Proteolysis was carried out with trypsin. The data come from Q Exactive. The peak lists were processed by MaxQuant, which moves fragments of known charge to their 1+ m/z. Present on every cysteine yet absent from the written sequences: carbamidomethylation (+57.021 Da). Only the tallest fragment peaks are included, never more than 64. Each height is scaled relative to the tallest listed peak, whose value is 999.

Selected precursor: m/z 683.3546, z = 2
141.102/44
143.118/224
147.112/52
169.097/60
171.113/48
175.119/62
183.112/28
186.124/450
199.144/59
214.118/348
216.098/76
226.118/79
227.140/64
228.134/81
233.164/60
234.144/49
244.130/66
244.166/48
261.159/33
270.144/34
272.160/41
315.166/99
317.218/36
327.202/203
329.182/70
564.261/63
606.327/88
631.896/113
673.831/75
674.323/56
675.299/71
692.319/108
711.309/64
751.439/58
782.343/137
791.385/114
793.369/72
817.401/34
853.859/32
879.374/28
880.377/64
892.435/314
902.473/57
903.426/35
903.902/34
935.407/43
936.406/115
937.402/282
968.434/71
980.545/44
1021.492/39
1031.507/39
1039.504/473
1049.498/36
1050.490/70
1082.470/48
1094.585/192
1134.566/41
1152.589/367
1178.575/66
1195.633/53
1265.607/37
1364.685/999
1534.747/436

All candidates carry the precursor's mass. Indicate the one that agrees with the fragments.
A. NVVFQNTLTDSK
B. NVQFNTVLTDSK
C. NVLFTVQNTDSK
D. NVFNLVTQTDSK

Candidate C. Matching b and y ions: 4 for A, 4 for B, 10 for C and 4 for D.

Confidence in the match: 0.99
Fragment ions: 147.11 [y1 +K]; 234.14 [y2 +S]; 564.26 [y5 +NTD]; 692.32 [y6 +Q]; 791.39 [y7 +V]; 892.44 [y8 +T]; 1039.50 [y9 +F]; 1152.59 [y10 +L]; 214.12 [b2 +NV]; 327.20 [b3 +L]; 675.30 [y6-NH3]; 1021.49 [y9-H2O]; 186.12 [a2]; 329.18 [internal-TVQ]